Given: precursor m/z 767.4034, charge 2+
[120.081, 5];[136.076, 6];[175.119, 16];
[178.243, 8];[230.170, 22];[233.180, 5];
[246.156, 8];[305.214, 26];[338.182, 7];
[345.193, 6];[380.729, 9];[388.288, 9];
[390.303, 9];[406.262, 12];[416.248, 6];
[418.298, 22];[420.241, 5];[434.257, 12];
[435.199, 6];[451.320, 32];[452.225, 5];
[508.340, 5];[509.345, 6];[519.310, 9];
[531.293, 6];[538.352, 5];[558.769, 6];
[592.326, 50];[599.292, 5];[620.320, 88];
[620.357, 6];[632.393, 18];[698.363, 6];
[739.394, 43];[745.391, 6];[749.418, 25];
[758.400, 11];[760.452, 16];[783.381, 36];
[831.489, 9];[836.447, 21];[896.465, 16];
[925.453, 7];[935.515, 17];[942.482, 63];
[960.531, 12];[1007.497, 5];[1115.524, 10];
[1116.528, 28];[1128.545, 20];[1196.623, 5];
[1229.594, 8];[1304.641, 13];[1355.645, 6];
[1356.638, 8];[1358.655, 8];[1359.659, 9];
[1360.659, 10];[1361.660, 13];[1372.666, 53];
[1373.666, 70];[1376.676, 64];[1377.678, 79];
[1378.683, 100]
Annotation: [(175.119, "y1"), (338.182, "y2"), (452.225, "y3"), (599.292, "y4"), (698.363, "y5"), (942.482, "y7"), (1128.545, "y9"), (406.262, "b1"), (592.326, "b3"), (836.447, "b5"), (935.515, "b6"), (1196.623, "b8"), (435.199, "y3-NH3"), (925.453, "y7-NH3"), (758.400, "parent-H2O 2+"), (120.081, "imm F"), (136.076, "imm Y"), (305.214, "cleaved tag")]
Potential peptides:
1) (tmtpro)-TGEPFVFNYR: 0.99
Formula: C66[13C]7H105N15[15N]2O19; Theoretical neutral mass: 1532.7948 Da; Error: -1.7 ppm; Backbone bonds with an ion: 7 of 9; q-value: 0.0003; Source protein: Cotranscriptional regulator ARB2A (ARB2A, Q8WUF8); Protein positions: 78-87; Measured neutral mass: 1532.792 Da; Residues whose order the peaks leave open: G2-E3, P4-F5

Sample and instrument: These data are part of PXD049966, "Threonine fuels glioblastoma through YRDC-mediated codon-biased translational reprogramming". In terms of species, the sample is from Homo sapiens. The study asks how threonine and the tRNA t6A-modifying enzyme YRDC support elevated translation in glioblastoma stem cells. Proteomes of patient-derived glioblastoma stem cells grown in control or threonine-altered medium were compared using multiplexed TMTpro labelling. Sample details: strain: GSC456; material: glioblastoma stem cells; health: glioblastoma; fraction: 04. The proteins were cleaved with trypsin. Data were collected with HCD fragmentation on Orbitrap Fusion Lumos.